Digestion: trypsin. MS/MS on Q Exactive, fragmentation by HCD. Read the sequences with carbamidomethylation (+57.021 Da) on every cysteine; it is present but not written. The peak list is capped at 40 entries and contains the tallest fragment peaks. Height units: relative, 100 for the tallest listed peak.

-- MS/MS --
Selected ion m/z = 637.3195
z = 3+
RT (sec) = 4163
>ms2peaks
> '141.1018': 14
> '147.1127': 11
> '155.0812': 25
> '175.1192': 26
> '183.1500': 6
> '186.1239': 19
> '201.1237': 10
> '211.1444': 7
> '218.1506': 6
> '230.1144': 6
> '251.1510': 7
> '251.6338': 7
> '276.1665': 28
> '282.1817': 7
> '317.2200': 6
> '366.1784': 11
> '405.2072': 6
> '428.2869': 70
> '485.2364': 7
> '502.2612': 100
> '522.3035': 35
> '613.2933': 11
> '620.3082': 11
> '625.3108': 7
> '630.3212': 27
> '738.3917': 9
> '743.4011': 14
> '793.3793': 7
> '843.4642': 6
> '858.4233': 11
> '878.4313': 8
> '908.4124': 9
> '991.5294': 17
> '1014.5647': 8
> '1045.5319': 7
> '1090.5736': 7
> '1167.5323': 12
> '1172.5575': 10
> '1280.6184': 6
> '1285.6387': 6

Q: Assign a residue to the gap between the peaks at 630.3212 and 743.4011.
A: A gap of 113.0799 fits leucine or isoleucine (L/I), residue mass 113.0841.

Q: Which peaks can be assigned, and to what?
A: y1+ = 175.1192 | y2+ = 276.1665 | y3+ = 405.2072 | y4+ = 502.2612 | y4++ = 251.6338 | y5+ = 630.3212 | y6+ = 743.4011 | y7+ = 858.4233 | y10+ = 1172.5575 | y11+ = 1285.6387 | b5+ = 625.3108 | b6+ = 738.3917 | b10+ = 1167.5323 | b11+ = 1280.6184 | y4-NH3+ = 485.2364 | y5-NH3+ = 613.2933 | int(LH) = 251.1510 | int(DLH) = 366.1784

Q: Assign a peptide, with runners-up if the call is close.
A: MKDLHLGEQDLQPETR, firm

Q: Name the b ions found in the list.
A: b5, b6, b10 and b11.

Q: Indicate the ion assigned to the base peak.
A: The signal at m/z 502.2612 corresponds to y4+, namely the last 4 residues (PETR), charge 1+.

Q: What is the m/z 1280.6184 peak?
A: The identity of the m/z 1280.6184 peak is b11+: the first 11 residues (MKDLHLGEQDL), charge 1+.